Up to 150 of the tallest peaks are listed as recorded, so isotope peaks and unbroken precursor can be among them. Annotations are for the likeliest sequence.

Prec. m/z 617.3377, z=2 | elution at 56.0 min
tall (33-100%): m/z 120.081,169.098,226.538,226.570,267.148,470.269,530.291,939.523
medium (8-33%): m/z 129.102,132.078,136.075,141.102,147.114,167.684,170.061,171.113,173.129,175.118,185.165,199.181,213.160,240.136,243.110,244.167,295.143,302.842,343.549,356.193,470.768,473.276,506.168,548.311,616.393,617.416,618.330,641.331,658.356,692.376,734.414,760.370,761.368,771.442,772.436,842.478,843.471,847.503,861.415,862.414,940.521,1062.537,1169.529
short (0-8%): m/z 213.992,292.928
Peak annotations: 147.114 (y1) | 473.276 (y4) | 530.291 (y5) | 658.356 (y6) | 771.442 (y7) | 842.478 (y8) | 939.523 (y9) | 470.269 (y9^2) | 295.143 (b2) | 129.102 (y1-H2O) | 641.331 (y6-NH3) | 267.148 (a2) | 141.102 (int PA-CO) | 169.098 (int PA) | 120.081 (immonium F) | 470.768 (y9^2 13C) | 940.521 (y9 13C)
Suggested sequence: FFPALQGPQTK, 99%
Modifications: none
Calculated monoisotopic mass: 1232.6554 Da
Precursor mass error: +4.4 ppm
Cleavages seen: 7 of 10
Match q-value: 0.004
Stretches of unproven order: P8-T10

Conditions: organism=Fomitopsis pinicola. Shotgun proteomics compared the brown-rot fungus Fomitopsis pinicola grown in solid-state culture on pine wood under normoxia (air) and anoxia (nitrogen). The aim was to characterise the molecular changes, including wood-degrading enzymes, induced by each atmosphere. Digest: trypsin. Measurements were performed with Orbitrap Exploris 480 as the instrument.